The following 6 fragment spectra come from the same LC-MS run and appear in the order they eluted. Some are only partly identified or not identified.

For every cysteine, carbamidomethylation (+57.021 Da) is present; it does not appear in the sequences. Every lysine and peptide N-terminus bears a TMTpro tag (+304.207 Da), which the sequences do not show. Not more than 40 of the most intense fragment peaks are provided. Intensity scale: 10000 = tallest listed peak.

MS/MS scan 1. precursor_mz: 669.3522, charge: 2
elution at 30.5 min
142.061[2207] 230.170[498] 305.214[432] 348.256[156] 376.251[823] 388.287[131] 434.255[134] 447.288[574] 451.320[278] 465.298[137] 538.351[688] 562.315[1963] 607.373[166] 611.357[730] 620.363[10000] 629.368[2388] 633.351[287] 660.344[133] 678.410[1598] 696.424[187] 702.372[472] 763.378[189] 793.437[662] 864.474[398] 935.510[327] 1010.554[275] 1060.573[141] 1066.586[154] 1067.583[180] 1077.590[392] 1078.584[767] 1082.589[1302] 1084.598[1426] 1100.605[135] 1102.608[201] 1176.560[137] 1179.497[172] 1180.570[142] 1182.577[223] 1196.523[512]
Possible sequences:
1. AAGES[+79.9663]SK - very high, 99%
Chemical formula: C41[13C]14H95N10[15N]4O21P
Cleavages seen: 5 of 6
Organism: Homo sapiens
Neutral mass: 1336.690 Da
Order not shown by the fragments: G3-E4
Peak labels: 305.21 [whole tag]; 348.26 [a1]; 376.25 [b1]; 447.29 [b2]; 451.32 [y1]; 538.35 [y2]; 607.37 [y3-H3PO4]; 620.36 [parent-H3PO4++]; 633.35 [b4]; 660.34 [parent-H2O++]; 702.37 [b5-H3PO4]; 793.44 [y5-H3PO4]; 864.47 [y6-H3PO4]

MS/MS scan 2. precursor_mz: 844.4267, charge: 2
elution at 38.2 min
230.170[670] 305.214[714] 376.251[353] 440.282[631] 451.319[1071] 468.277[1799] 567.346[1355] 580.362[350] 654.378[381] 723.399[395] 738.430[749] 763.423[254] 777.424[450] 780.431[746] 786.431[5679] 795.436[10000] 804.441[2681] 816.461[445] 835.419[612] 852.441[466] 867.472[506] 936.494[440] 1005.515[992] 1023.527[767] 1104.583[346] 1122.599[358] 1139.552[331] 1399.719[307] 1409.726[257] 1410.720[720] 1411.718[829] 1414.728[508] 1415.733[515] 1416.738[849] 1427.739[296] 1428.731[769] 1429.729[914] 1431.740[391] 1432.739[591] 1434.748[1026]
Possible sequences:
1. YVSS[+79.9663]EGTEK - very high, 99%
Chemical formula: C58[13C]14H117N12[15N]4O27P
Cleavages seen: 7 of 8
Organism: Homo sapiens
Neutral mass: 1686.839 Da
Order not shown by the fragments: G6-T7
Peak labels: 305.21 [whole tag]; 440.28 [a1]; 451.32 [y1]; 468.28 [b1]; 567.35 [b2]; 580.36 [y2]; 654.38 [b3]; 723.40 [b4-H3PO4]; 738.43 [y4]; 795.44 [parent-H3PO4++]; 835.42 [parent-H2O++]; 852.44 [b5-H3PO4]; 867.47 [y5]; 936.49 [y6-H3PO4]; 1023.53 [y7-H3PO4]; 1122.60 [y8-H3PO4]; 1139.55 [b8-H3PO4]

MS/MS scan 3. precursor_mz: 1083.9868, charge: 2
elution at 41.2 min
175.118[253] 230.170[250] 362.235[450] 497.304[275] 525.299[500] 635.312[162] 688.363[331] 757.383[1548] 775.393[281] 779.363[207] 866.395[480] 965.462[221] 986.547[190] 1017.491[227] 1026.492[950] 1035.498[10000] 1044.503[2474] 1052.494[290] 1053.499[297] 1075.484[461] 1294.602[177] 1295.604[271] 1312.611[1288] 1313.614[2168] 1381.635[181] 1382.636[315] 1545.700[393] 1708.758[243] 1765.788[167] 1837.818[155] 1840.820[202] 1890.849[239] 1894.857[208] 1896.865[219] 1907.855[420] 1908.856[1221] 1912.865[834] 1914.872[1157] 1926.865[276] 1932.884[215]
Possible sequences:
1. GYYS[+79.9663]PYSVSGSGSTAGSR - very high, 99%
Chemical formula: C84[13C]7H137N22[15N]2O35P
Cleavages seen: 10 of 17
Organism: Homo sapiens
Neutral mass: 2165.959 Da
Order not shown by the fragments: P5-Y6, G10-S11, G12-S17
Peak labels: 175.12 [y1]; 362.24 [b1]; 497.30 [a2]; 525.30 [b2]; 635.31 [y7]; 688.36 [b3]; 757.38 [b4-H3PO4]; 779.36 [y9]; 866.40 [y10]; 965.46 [y11]; 1017.49 [b6-H3PO4]; 1052.49 [y12]; 1053.50 [y12 M+1]; 1294.60 [y14-H2O]; 1295.60 [y14-H2O M+1]; 1312.61 [y14]; 1381.64 [y15-H3PO4]

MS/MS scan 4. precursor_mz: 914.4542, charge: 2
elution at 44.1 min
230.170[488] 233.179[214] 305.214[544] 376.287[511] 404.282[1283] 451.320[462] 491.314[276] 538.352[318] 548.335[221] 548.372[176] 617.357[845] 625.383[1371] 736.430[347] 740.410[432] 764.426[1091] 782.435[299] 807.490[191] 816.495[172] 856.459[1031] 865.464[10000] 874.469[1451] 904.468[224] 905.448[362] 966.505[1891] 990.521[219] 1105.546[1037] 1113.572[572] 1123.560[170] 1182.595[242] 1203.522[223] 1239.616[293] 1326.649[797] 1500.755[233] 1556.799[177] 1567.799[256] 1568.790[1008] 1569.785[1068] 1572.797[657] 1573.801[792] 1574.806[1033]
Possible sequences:
1. VSGS[+79.9663]FPEDSSK - very high, 99%
Chemical formula: C64[13C]14H125N14[15N]4O29P
Cleavages seen: 9 of 10
Organism: Homo sapiens
Neutral mass: 1826.894 Da
Order not shown by the fragments: P6-E7
Peak labels: 305.21 [whole tag]; 376.29 [a1]; 404.28 [b1]; 451.32 [y1]; 491.31 [b2]; 538.35 [y2]; 548.34 [b3]; 617.36 [b4-H3PO4]; 625.38 [y3]; 740.41 [y4]; 764.43 [b5-H3PO4]; 865.46 [parent-H3PO4++]; 905.45 [parent-H2O++]; 966.51 [y6]; 990.52 [b7-H3PO4]; 1105.55 [b8-H3PO4]; 1113.57 [y7]; 1182.60 [y8-H3PO4]; 1203.52 [b8]; 1239.62 [y9-H3PO4]; 1326.65 [y10-H3PO4]

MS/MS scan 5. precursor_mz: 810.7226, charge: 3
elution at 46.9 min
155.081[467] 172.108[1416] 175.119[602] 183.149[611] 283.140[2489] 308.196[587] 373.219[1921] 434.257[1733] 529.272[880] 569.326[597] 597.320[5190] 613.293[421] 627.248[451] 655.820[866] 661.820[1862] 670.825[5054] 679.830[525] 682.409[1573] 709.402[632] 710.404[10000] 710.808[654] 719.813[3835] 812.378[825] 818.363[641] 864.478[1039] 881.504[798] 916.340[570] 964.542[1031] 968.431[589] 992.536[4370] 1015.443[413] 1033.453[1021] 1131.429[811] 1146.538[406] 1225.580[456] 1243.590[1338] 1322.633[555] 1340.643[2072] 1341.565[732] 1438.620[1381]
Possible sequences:
1. EYIPGQPPLSQSSDSS[+79.9663]PTR - moderate, 75%
2. EYIPGQPPLSQSSDS[+79.9663]SPTR - very low, 25%
Organism: Homo sapiens
Neutral mass: 2429.146 Da
Peak labels, taking the likeliest candidate: 155.08 [internal-PG]; 175.12 [y1]; 283.14 [internal-PGQ]; 308.20 [internal-PPL]; 373.22 [y3]; 434.26 [b1]; 529.27 [y5-H3PO4]; 569.33 [a2]; 597.32 [b2]; 627.25 [y5]; 670.83 [y13-H3PO4++]; 682.41 [a3]; 710.40 [b3]; 710.81 [y13-H2O++]; 719.81 [y13++]; 818.36 [y8-H3PO4]; 864.48 [b5]; 916.34 [y8]; 964.54 [a6]; 992.54 [b6]; 1033.45 [y10-H3PO4]; 1131.43 [y10]; 1146.54 [y11-H3PO4]; 1243.59 [y12-H3PO4]; 1340.64 [y13-H3PO4]; 1341.57 [y12]; 1438.62 [y13]

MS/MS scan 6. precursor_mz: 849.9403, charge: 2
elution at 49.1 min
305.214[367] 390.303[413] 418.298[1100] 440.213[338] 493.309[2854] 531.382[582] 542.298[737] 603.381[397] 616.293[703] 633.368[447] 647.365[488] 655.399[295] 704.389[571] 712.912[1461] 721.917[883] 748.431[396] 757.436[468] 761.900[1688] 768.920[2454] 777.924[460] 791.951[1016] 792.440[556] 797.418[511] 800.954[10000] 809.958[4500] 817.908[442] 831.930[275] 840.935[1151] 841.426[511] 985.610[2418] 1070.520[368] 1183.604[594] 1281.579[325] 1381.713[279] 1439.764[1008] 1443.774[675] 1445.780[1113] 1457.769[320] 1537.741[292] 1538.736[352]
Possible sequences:
1. LLGGTRT[+79.9663]PINDAS - moderate, 75%
2. LLGGT[+79.9663]RTPINDAS - very low, 20%
Organism: Homo sapiens
Neutral mass: 1697.866 Da
Peak labels, taking the likeliest candidate: 305.21 [whole tag]; 390.30 [a1]; 418.30 [b1]; 440.21 [internal-PIND]; 493.31 [b7-H3PO4++]; 531.38 [b2]; 542.30 [b7++]; 616.29 [y6]; 647.37 [b9++]; 655.40 [b10-H3PO4++]; 704.39 [b10++]; 712.91 [b11-H3PO4++]; 748.43 [b12-H3PO4++]; 761.90 [b11++]; 797.42 [b12++]; 800.95 [parent-H3PO4++]; 840.94 [parent-H2O++]; 841.43 [parent-NH3++]; 985.61 [b7-H3PO4]; 1070.52 [y11-H3PO4]; 1183.60 [y12-H3PO4]; 1281.58 [y12]

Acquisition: The sample is from Homo sapiens. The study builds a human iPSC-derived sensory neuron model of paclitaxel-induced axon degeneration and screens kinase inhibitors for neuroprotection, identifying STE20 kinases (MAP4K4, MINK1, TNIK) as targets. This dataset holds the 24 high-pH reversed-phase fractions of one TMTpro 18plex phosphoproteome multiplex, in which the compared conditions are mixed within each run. The sample: run type: fraction series; extract: Fe-NTA phosphopeptide enrichment; fraction: 16. Peptides were generated by digestion with trypsin. The spectra come from Orbitrap Ascend, and fragmentation was by HCD.